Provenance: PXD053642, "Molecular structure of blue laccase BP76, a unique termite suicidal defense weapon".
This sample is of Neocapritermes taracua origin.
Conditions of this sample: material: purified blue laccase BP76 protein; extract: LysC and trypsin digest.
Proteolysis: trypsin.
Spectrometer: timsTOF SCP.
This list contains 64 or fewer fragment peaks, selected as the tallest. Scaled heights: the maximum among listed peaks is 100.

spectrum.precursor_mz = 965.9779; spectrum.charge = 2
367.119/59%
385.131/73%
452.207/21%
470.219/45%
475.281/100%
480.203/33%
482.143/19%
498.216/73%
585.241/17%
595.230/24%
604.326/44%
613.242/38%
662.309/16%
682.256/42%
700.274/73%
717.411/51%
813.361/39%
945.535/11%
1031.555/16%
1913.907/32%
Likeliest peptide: N[Ammonia-loss]GETLDSISSNLLETNLK
Assignment confidence: 70%
Alternatives: none of these (prob. 30%)
Precursor neutral mass: 1929.941 Da
Explained peaks: 367.119 -> b4-H2O; 385.131 -> b4; 470.219 -> a5; 475.281 -> y4; 480.203 -> b5-H2O; 498.216 -> b5; 595.230 -> b6-H2O; 604.326 -> y5; 613.242 -> b6; 682.256 -> b7-H2O; 700.274 -> b7; 717.411 -> y6; 813.361 -> b8; 1031.555 -> y9